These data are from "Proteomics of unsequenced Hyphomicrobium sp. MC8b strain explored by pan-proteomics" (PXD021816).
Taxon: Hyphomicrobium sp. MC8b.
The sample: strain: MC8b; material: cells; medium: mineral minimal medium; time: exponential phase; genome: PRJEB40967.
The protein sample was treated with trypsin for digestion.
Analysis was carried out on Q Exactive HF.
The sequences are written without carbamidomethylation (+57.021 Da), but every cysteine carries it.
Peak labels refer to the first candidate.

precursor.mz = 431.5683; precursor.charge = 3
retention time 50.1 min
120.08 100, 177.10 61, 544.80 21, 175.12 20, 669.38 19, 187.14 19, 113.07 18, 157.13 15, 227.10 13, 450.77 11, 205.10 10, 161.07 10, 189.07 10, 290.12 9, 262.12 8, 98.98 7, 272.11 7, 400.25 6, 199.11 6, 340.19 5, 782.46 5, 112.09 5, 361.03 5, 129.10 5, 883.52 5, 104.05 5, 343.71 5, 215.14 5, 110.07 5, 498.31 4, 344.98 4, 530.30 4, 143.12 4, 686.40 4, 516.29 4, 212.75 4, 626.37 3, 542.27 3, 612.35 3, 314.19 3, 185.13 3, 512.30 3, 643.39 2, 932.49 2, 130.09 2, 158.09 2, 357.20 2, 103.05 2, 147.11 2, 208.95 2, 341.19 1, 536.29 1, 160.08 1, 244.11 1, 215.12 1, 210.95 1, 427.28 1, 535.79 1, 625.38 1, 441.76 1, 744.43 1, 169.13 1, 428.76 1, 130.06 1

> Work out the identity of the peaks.
120.08 → F immonium
177.10 → a2
544.80 → y10^2
175.12 → y1
669.38 → y6-NH3
187.14 → internal TL-CO
157.13 → internal AL-CO
450.77 → y8^2
205.10 → b2
161.07 → internal GM-CO
189.07 → internal GM
290.12 → internal GMT
262.12 → b3
272.11 → internal GMT-H2O
400.25 → y7^2
782.46 → y7-NH3
112.09 → R-NH3 immonium
883.52 → y8-NH3
104.05 → M immonium
343.71 → y6^2
215.14 → internal TL
498.31 → y4-NH3
686.40 → y6
516.29 → y9^2
612.35 → y5-NH3
314.19 → y2-NH3
185.13 → internal AL
158.09 → y1-NH3
536.29 → y10-NH3^2
244.11 → b3-H2O
427.28 → y3-NH3
535.79 → y10-H2O^2
441.76 → y8-H2O^2

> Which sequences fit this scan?
GFGMTLGNALRR (confidence 99%)

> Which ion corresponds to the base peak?
Ion: F immonium. m/z: 120.08. Corresponds to the immonium ion of phenylalanine.

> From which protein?
DNA-directed RNA polymerase subunit alpha (rpoA, A0A1I7NCP4, Hyphomicrobium facile), residues 39 to 50 (not unique: other genes encoding it, 1).

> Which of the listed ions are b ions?
b2 and b3.